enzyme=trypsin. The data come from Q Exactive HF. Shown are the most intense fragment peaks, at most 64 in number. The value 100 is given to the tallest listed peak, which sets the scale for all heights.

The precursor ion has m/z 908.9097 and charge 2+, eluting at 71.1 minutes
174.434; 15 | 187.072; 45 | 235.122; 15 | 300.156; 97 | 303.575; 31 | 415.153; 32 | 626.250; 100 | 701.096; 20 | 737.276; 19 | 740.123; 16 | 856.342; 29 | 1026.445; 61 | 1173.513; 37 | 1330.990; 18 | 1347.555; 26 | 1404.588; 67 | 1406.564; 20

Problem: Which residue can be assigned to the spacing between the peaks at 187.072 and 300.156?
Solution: Gap: 113.084 | Match: leucine or isoleucine (L/I) | Residue mass: 113.084

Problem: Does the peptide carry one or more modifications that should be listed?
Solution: Yes, the following: propionamide on C6.

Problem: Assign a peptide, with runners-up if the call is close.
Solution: GELLGC(pam)FGLTEPNHGSD, probability 0.99

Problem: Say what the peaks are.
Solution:
415.153  y4
626.250  y6
856.342  y8
1026.445  y10
1173.513  y11
1347.555  y12
1404.588  y13
187.072  b2
300.156  b3
737.276  y7-H2O